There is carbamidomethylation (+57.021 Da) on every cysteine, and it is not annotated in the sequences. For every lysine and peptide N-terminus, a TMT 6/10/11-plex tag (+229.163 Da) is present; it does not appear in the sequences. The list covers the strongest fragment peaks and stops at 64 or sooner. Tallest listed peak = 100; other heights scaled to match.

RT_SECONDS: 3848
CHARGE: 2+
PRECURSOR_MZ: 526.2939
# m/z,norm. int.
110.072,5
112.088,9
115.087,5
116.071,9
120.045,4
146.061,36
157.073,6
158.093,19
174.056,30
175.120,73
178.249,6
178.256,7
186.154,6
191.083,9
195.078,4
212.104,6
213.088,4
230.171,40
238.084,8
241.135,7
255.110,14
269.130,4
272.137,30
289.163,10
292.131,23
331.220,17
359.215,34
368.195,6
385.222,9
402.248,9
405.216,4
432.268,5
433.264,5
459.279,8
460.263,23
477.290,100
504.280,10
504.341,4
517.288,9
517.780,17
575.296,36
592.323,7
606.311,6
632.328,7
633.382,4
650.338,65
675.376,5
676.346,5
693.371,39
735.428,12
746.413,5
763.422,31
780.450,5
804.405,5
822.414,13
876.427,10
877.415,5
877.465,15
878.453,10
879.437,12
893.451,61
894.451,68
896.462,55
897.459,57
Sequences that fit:
* ETFVGNR (medium)
Precursor neutral mass: 1050.573 Da
Identified fragments:
* 112.088 = Imm-R-NH3
* 158.093 = y1-NH3
* 175.120 = y1
* 230.171 = whole tag
* 272.137 = y2-NH3
* 289.163 = y2
* 331.220 = a1
* 359.215 = b1
* 405.216 = TFVG internal
* 432.268 = a2
* 460.263 = b2
* 517.288 = prec-H2O²⁺
* 517.780 = prec-NH3²⁺
* 575.296 = y5-NH3
* 592.323 = y5
* 676.346 = y6-NH3
* 693.371 = y6
* 735.428 = a5
* 763.422 = b5
* 877.465 = b6

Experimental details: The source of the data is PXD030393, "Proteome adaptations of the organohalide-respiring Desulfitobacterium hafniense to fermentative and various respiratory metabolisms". Sample from Desulfitobacterium hafniense DCB-2. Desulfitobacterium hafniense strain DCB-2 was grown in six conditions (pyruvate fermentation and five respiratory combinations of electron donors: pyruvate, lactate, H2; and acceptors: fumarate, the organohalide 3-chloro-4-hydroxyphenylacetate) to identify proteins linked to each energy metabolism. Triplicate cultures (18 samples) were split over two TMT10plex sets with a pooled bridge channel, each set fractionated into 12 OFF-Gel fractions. Recorded for this sample: strain: DCB-2; material: cells; extract: OFF-Gel peptide fraction; fraction: 08. Digestion was done with trypsin. MS instrument: Orbitrap Fusion Lumos | fragmentation: HCD.